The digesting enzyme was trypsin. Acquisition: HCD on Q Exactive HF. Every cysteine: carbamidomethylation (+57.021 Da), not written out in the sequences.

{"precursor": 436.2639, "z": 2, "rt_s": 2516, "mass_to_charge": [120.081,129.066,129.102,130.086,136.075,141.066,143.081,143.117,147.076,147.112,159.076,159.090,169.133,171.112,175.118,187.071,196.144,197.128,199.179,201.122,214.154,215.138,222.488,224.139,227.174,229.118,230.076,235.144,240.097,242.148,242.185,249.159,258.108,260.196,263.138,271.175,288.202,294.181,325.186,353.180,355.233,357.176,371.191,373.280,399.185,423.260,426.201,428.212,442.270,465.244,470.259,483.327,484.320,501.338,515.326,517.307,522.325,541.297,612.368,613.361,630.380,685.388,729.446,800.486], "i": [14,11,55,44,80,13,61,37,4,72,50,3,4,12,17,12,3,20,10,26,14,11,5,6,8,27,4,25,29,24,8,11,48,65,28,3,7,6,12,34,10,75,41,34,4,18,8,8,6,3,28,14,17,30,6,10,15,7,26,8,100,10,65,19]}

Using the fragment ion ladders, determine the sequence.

Since the precursor at m/z 436.2639 has charge 2+, its neutral mass is 870.513 Da.

y series from the C-terminal end, starting value H2O + H+ (19.018):
y1 147.112: +128.094 = K
y2 260.196: +113.084 = L/I
y3 373.280: +113.084 = L/I
y4 501.338: +128.058 = Q
y5 630.380: +129.042 = E
y6 729.446: +99.066 = V
y7 800.486: +71.040 = A
Mass difference, last y ion to MH+: 71.03 = A

Reading from the N-terminal end, the b series starts at a proton (1.007):
b2 143.081: +142.074 = possibly A + A
b3 242.148: +99.067 = V
b4 371.191: +129.043 = E

Record: peptide AAVEQLLK, matched; mass 870.517 Da, calculated. Telling L from I takes more than these masses.

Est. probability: 0.99
Interpreted peaks: 129.102 -> y1-H2O; 130.086 -> y1-NH3; 143.081 -> b2; 143.117 -> AV-CO internal; 147.112 -> y1; 171.112 -> AV internal; 199.179 -> LL-CO internal; 201.122 -> VE-CO internal; 214.154 -> a3; 224.139 -> b3-H2O; 227.174 -> LL internal; 229.118 -> VE internal; 240.097 -> EQ-H2O internal; 242.148 -> b3; 242.185 -> y2-H2O; 258.108 -> EQ internal; 260.196 -> y2; 353.180 -> b4-H2O; 355.233 -> QLL internal; 357.176 -> VEQ internal; 371.191 -> b4; 373.280 -> y3; 428.212 -> AVEQ internal; 470.259 -> VEQL internal; 483.327 -> y4-H2O; 501.338 -> y4; 612.368 -> y5-H2O; 630.380 -> y5; 729.446 -> y6; 800.486 -> y7